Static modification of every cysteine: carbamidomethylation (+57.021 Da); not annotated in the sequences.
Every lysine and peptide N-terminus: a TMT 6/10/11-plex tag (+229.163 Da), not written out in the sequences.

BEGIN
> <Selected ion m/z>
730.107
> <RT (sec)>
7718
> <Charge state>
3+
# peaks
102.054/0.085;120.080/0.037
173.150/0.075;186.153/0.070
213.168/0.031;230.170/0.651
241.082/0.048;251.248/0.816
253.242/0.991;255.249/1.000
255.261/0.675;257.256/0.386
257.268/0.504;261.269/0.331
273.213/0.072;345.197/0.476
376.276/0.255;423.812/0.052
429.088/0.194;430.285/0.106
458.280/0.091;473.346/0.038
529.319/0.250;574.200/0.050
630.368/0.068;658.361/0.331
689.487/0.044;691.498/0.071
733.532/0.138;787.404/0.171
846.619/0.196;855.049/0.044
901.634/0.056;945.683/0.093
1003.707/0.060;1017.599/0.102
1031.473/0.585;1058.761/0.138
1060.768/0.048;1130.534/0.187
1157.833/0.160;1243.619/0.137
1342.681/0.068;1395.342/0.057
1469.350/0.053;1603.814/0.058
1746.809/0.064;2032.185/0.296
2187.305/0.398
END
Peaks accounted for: y1 +K at 376.276; y2 +K at 733.532; y3 +L at 846.619; y3 2+ at 423.812; y4 +V at 945.683; y4 2+ at 473.346; y5 +L at 1058.761; y6 +V at 1157.833; b1 +D at 345.197; b2 +I at 458.280; b3 +A at 529.319; b4 +E at 658.361; b5 +E at 787.404; b7 +ED at 1031.473; b8 +V at 1130.534; b9 +L at 1243.619; b10 +V at 1342.681; a2 at 430.285; a4 at 630.368; imm. E at 102.054; whole tag at 230.170
Call: DIAEEEDVLVLKK
Conf.: secure, 99%
Other contenders: none in contention
Modifications: only the fixed ones
Monoisotopic mass: 2187.2971 Da
Share of listed intensity explained: 39%
Bonds covered: 11 of 12
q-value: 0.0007
Protein match: Protein disulfide-isomerase (A0A3Q2CL87)
Position in protein: 18-30
Organism: Cyprinodon variegatus
Observed mass: 2187.299 Da
Peptide ends: one end was not made by the enzyme
Residues whose order the peaks leave open: E6-D7

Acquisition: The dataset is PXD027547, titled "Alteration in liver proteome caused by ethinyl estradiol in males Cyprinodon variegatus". The sample derives from Cyprinodon variegatus. Conditions of this sample: run type: fraction series; material: liver; sex: male; TMT mix: 5 ethinyl estradiol 100 ng/L pools and 5 solvent control (DMSO) pools; time: 7 days exposure. Protein digestion was performed with trypsin. Data were collected on LTQ Orbitrap Elite.